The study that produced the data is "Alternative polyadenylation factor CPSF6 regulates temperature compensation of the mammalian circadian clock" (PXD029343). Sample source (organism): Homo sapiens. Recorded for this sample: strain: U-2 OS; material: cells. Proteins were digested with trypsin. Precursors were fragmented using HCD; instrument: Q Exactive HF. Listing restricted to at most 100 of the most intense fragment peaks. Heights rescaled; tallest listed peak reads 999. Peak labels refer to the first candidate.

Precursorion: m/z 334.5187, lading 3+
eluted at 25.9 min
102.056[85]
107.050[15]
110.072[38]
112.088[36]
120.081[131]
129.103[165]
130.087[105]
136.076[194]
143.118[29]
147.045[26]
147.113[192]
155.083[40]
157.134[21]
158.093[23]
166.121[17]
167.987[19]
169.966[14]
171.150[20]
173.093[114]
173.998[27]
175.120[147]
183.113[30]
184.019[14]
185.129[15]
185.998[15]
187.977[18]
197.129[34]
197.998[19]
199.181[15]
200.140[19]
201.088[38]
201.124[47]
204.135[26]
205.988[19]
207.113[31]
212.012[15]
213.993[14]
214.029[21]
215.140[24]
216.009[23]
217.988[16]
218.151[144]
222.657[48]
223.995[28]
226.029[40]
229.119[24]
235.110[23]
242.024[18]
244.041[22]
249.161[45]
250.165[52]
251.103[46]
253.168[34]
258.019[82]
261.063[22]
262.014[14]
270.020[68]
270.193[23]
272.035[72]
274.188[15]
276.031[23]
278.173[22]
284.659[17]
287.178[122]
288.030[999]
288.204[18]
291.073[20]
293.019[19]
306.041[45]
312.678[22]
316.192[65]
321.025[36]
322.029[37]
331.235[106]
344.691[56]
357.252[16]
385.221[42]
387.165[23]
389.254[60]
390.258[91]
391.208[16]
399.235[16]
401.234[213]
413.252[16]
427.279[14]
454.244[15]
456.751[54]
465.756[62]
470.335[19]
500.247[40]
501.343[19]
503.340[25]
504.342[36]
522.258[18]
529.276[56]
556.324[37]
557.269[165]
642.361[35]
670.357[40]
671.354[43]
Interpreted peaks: 401.234 [y6++], 175.120 [y1], 287.178 [y4++], 173.093 [a2], 102.056 [immonium E], 465.756 [y7++], 344.691 [y5++], 456.751 [y7-H2O++], 222.657 [y3++], 671.354 [y5-NH3], 201.088 [b2], 556.324 [y4-NH3], 112.088 [immonium R-NH3], 158.093 [y1-NH3], 278.173 [y4-H2O++], 427.279 [y3-NH3]
Top hit: AELDELRR 99%
Modified residues: none; Chemical formula: C41H72N14O15; Mass error: +4.1 ppm; Matched intensity: 20%; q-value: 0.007; Protein: Huntingtin-interacting protein 1 (HIP1, O00291); Position in protein: 435-442; Protein's organism: Homo sapiens; Precursor neutral mass: 1000.534 Da; Order taken from the database: L6-R7